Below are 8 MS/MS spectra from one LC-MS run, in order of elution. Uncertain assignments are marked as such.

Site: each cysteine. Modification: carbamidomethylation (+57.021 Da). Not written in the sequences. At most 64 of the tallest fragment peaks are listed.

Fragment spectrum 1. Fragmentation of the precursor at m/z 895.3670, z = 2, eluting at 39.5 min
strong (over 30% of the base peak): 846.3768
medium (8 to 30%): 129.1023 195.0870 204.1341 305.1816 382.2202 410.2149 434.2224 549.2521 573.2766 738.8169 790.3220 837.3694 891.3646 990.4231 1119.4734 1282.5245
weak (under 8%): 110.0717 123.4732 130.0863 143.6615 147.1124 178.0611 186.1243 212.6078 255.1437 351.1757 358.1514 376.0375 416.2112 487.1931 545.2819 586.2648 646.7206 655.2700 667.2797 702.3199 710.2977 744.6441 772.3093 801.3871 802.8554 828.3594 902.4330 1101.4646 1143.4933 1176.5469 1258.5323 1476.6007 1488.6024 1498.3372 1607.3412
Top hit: SKGHYEVTGS[Phospho]DDETGK, near certain
Intensity explained: 78%
Protein's organism: Homo sapiens
Assignments:
110.0717: immonium H
129.1023: y1-18
130.0863: y1-17
147.1124: y1
186.1243: y2-18
195.0870: GH internal
204.1341: y2
255.1437: b3-18
305.1816: y3
358.1514: GHY internal
382.2202: a4
410.2149: b4
416.2112: y4-18
434.2224: y4
487.1931: GHYE internal
545.2819: a5
549.2521: y5
573.2766: b5
702.3199: b6
710.2977: y13-98^2+
738.8169: y14-98^2+
790.3220: y8-98
801.3871: b7
802.8554: y15-98^2+
846.3768: precursor-98^2+
891.3646: y9-98
902.4330: b8
1119.4734: y11-98
1258.5323: b12-98

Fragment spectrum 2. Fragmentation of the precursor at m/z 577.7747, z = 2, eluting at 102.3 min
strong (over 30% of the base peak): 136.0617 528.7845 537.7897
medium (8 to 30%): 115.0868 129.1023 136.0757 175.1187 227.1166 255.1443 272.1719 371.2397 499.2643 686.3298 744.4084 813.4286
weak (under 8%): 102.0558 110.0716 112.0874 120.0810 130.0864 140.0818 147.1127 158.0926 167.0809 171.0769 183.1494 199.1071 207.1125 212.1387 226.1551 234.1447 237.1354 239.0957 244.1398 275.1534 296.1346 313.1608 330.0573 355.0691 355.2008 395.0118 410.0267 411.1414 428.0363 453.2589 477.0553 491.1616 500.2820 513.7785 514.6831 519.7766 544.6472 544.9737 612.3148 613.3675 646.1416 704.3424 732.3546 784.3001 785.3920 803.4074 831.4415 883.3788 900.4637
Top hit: SRS[Phospho]MLEVPR, very likely; S[Phospho]RSMLEVPR, long shot
The site of the modification is ambiguous.
Intensity explained: 49%
Protein's organism: Homo sapiens
Assignments for the leading candidate:
102.0558: immonium E
112.0874: immonium R-17
158.0926: y1-17
175.1187: y1
227.1166: b2-17
244.1398: b2
255.1443: y2-17
272.1719: y2
313.1608: b3-98
371.2397: y3
411.1414: b3
500.2820: y4
528.7845: precursor-98^2+
613.3675: y5
686.3298: b6-98
744.4084: y6
784.3001: b6
785.3920: b7-98
813.4286: y7-98
883.3788: b7

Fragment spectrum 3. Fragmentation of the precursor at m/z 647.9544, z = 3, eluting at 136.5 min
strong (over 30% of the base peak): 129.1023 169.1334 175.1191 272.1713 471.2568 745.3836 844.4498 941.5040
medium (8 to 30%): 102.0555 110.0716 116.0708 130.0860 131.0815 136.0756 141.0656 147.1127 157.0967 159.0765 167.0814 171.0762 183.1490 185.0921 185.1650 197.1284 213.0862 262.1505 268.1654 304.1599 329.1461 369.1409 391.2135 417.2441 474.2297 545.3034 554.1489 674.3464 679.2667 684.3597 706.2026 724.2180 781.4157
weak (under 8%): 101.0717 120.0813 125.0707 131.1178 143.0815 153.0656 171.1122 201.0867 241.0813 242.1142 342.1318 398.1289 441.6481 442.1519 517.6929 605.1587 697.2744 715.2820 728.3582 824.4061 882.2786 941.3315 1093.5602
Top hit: S[Phospho]PSDSSTASTPVAEQIER, toss-up; SPS[Phospho]DSSTASTPVAEQIER, long shot; SPSDS[Phospho]STASTPVAEQIER, long shot
The site of the modification is ambiguous.
Protein's organism: Homo sapiens
Assignments for the leading candidate:
101.0717: immonium Q
102.0555: immonium E
131.0815: AS-28 internal
141.0656: AS-18 internal
157.0967: PS-28 internal
159.0765: AS internal
167.0814: b2-98
169.1334: PV-28 internal
171.1122: VA internal
175.1191: y1
185.0921: PS internal
197.1284: PV internal
201.0867: AE internal
268.1654: PVA internal
304.1599: y2
329.1461: AEQ internal
369.1409: b4-98
417.2441: y3
471.2568: y8^2+
545.3034: y4
554.1489: b5
674.3464: y5
715.2820: b8-98
724.2180: b7-18
728.3582: y6-17
745.3836: y6
844.4498: y7
882.2786: b9-18
941.5040: y8

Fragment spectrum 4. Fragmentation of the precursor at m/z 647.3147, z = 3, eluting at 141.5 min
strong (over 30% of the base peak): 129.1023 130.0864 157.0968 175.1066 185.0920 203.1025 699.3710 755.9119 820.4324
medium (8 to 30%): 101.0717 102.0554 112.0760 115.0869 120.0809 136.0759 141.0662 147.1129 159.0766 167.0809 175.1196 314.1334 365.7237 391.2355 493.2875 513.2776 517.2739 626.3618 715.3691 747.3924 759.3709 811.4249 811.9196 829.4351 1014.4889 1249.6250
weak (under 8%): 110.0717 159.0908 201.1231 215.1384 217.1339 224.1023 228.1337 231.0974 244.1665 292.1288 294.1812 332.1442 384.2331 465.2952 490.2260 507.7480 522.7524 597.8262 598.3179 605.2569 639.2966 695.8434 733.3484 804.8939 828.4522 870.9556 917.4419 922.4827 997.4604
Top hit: TTEINRLPSANQGS[Phospho]PFK, very likely
Intensity explained: 70%
Protein's organism: Homo sapiens
Assignments:
101.0717: immonium Q
102.0554: immonium E
120.0809: immonium F
129.1023: y1-18
130.0864: y1-17
141.0662: SA-18 internal
147.1129: y1
159.0766: SA internal
175.1066: a2
185.0920: b2-18
203.1025: b2
228.1337: IN internal
231.0974: TE internal
294.1812: y2
314.1334: b3-18
332.1442: b3
384.2331: INR internal
391.2355: y3
507.7480: y10-98^2+
513.2776: EINR internal
517.2739: y5-98
699.3710: y13-98^2+
715.3691: b6
755.9119: y14-98^2+
759.3709: y7-98
804.8939: y14^2+
811.4249: b7-17
820.4324: y15-98^2+
828.4522: b7
870.9556: y16-98^2+
917.4419: y9-98
1014.4889: y10-98

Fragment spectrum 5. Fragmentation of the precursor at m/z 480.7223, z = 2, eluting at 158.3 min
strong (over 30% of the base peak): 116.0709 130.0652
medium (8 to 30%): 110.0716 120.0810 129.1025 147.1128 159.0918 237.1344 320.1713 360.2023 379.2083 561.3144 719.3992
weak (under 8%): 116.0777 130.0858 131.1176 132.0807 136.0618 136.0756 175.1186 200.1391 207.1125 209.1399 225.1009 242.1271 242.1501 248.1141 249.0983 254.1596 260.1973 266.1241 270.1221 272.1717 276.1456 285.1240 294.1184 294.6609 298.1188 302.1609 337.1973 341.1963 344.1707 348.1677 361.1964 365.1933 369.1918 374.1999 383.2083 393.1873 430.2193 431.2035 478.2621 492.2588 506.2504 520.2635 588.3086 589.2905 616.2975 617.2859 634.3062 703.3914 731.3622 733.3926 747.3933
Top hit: IQHVT[Phospho]WP, very likely
Intensity explained: 39%
Protein's organism: Homo sapiens
Assignments:
110.0716: immonium H
116.0709: y1
159.0918: immonium W
242.1501: b2
361.1964: b3-18
365.1933: QHV internal
374.1999: b6-98^2+
379.2083: b3
561.3144: b5-98
747.3933: b6-98

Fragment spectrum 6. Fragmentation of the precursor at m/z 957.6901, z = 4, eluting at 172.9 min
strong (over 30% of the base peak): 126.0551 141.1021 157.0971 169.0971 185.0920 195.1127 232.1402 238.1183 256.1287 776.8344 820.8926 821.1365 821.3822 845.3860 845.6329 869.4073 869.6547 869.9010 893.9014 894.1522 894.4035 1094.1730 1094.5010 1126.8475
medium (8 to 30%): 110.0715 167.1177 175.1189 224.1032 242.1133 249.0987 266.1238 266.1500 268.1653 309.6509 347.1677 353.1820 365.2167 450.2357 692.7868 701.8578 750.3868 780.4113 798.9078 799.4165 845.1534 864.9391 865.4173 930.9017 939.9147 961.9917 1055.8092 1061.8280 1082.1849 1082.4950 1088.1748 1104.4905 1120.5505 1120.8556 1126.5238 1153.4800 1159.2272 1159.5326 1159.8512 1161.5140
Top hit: SPAPPPPAVFPAARPEPGDGLSS[Phospho]PAGGSYETGDRDDGR, likely; SPAPPPPAVFPAARPEPGDGLS[Phospho]SPAGGSYETGDRDDGR, long shot
The site of the modification is ambiguous.
Protein's organism: Homo sapiens
Assignments for the leading candidate:
157.0971: a2
175.1189: y1
185.0920: b2
232.1402: y2
238.1183: b3-18
256.1287: b3
266.1500: PAP internal
268.1653: PAV internal
309.6509: y5^2+
347.1677: y3
353.1820: b4
365.2167: PPAV internal
450.2357: b5
692.7868: y13^2+
776.8344: y15^2+
893.9014: y35^4+
894.1522: y35^4+ isotope
894.4035: y35^4+ 2nd isotope
939.9147: y19-98^2+
1126.8475: y33^3+

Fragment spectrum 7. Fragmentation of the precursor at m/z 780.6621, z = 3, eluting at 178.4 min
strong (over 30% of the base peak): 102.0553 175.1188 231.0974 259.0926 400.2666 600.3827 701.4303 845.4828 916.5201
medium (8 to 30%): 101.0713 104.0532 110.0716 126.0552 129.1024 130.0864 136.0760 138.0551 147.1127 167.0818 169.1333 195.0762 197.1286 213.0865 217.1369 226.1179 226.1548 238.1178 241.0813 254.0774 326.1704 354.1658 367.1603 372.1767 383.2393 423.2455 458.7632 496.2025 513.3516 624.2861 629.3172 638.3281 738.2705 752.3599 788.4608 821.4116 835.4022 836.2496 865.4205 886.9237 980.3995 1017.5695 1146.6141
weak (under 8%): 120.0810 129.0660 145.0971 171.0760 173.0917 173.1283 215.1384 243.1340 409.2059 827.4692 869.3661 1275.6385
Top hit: EELMS[Phospho]S[Phospho]DLEETAGSTSIPKR, near certain
Intensity explained: 64%
Protein's organism: Homo sapiens
Assignments:
101.0713: AG-28 internal
102.0553: a1
104.0532: immonium M
129.0660: AG internal
145.0971: TA-28 internal
173.0917: TA internal
175.1188: y1
215.1384: EL-28 internal
226.1548: PK internal
231.0974: a2
241.0813: b2-18
243.1340: EL internal
259.0926: b2
354.1658: b3-18
372.1767: b3
383.2393: y3-17
400.2666: y3
423.2455: y8^2+
458.7632: y9^2+
513.3516: y4
600.3827: y5
638.3281: y12^2+
701.4303: y6
788.4608: y7
827.4692: y8-18
845.4828: y8
916.5201: y9
1017.5695: y10
1146.6141: y11

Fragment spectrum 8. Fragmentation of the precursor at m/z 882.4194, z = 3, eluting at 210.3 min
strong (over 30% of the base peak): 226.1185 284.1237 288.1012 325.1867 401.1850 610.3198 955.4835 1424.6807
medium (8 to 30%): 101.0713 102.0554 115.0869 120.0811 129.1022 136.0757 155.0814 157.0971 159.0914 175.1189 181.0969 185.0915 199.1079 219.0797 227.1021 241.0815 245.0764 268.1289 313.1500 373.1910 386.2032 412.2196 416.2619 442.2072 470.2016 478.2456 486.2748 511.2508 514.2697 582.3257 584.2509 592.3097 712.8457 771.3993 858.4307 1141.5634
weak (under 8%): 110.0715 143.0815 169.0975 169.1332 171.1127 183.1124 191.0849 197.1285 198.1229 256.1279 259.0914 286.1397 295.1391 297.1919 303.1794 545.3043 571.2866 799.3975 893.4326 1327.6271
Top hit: SMS[Phospho]LIPTSPQVPGEWPSPEELGAR, toss-up; SMSLIPTS[Phospho]PQVPGEWPSPEELGAR, long shot; SMSLIPT[Phospho]SPQVPGEWPSPEELGAR, long shot
The site of the modification is ambiguous.
Protein's organism: Homo sapiens
Assignments for the leading candidate:
101.0713: immonium Q
102.0554: immonium E
155.0814: PG internal
157.0971: SP-28 internal
159.0914: immonium W
169.1332: VP-28 internal
171.1127: LG internal
175.1189: y1
181.0969: PT-18 internal
185.0915: SP internal
191.0849: a2
197.1285: VP internal
198.1229: PQ-28 internal
199.1079: PT internal
219.0797: b2
226.1185: PQ internal
227.1021: PE internal
241.0815: EE-18 internal
259.0914: EE internal
268.1289: PTS-18 internal
284.1237: PGE internal
286.1397: PTS internal
288.1012: b3-98
295.1391: SPQ-18 internal
303.1794: y3
313.1500: SPQ internal
325.1867: PQV internal
386.2032: y7^2+
401.1850: b4-98
412.2196: SPQV internal
416.2619: y4
470.2016: PGEW internal
478.2456: y9^2+
511.2508: PTSPQ internal
514.2697: b5-98
545.3043: y5
571.2866: y10^2+
610.3198: PTSPQV internal
712.8457: y13^2+
771.3993: y7
799.3975: b8-98
858.4307: y8
955.4835: y9
1141.5634: y10
1327.6271: y12
1424.6807: y13

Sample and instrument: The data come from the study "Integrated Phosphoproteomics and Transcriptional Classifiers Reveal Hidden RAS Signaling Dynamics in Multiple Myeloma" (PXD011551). Source organism: Homo sapiens. Cells lysed in guanidine HCl, trypsin digested, desalted on C18, phosphopeptides enriched by Fe3+-IMAC; nanoLC 3.5 h gradient on C18, Q Exactive Plus, data-dependent HCD, label-free. Conditions of this sample: health: multiple myeloma; strain: AMO-1; extract: phosphopeptide enrichment (Fe3+-IMAC). Peptides were produced with trypsin as the protease. Mass spectrometer: Q Exactive Plus. Fragmentation method: HCD.